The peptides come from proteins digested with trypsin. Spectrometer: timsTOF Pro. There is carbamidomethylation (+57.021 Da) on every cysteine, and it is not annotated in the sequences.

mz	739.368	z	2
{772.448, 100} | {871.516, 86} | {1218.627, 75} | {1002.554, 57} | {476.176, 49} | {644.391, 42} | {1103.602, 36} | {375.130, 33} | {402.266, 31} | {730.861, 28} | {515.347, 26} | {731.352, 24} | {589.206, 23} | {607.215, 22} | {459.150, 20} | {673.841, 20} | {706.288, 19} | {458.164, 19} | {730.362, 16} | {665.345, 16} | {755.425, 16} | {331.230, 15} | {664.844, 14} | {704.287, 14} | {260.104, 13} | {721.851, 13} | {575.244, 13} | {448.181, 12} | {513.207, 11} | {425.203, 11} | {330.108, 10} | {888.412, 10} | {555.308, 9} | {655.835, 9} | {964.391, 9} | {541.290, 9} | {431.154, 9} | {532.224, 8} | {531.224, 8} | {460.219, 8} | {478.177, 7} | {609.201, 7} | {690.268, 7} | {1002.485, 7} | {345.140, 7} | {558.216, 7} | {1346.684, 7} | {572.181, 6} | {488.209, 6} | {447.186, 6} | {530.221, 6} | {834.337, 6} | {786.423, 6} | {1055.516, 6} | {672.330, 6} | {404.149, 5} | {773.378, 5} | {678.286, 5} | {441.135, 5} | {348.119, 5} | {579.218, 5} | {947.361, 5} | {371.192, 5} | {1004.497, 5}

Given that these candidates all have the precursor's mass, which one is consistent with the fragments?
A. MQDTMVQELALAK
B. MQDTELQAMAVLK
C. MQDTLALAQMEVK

Option A. b and y ions matched in the spectrum: 17 for A, 8 for B and 9 for C.

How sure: very high
Fragment assignments: 331.23 y(3), 402.27 y(4), 515.35 y(5), 644.39 y(6), 772.45 y(7), 871.52 y(8), 1002.55 y(9), 1103.60 y(10), 1218.63 y(11), 1346.68 y(12), 673.84 y(12)^2+, 260.10 b(2), 375.13 b(3), 476.18 b(4), 607.22 b(5), 706.29 b(6), 834.34 b(7), 755.43 y(7)-NH3, 664.84 y(12)-H2O^2+, 458.16 b(4)-H2O, 459.15 b(4)-NH3, 589.21 b(5)-H2O, 448.18 a(4), 579.22 a(5), 678.29 a(6), 730.36 p-H2O^2+, 330.11 internal DTM-H2O, 348.12 internal DTM, 371.19 internal QEL, 447.19 internal DTMV, 460.22 internal TMVQ, 488.21 internal MVQE, 665.35 y(12)-H2O^2+ iso1, 730.86 p-H2O^2+ iso1